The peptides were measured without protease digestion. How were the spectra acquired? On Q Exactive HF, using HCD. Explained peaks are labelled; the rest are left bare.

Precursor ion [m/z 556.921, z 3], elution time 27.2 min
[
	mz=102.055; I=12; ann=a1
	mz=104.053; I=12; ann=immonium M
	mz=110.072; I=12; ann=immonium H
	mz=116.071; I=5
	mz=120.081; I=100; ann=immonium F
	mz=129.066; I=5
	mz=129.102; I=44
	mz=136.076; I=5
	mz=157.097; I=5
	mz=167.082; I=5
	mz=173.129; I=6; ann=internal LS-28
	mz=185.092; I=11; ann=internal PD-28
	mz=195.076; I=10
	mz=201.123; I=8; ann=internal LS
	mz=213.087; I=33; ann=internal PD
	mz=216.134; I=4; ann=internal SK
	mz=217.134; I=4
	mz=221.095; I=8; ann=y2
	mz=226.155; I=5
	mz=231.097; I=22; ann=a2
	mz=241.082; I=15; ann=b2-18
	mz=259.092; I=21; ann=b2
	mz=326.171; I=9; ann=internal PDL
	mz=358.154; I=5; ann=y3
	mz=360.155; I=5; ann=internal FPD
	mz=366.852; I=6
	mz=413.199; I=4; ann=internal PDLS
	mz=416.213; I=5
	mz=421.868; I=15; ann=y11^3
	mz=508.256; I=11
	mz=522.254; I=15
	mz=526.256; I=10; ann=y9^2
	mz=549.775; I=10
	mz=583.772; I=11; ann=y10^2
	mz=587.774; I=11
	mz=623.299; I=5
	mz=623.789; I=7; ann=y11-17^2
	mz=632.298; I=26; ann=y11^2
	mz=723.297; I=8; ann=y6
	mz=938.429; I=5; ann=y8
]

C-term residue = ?
Alanine (A).

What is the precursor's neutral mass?
1667.741 Da, where the mass equals 3 times (m/z − 1.00728).

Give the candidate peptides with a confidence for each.
EEFPDLSKHNNHMA [0.99]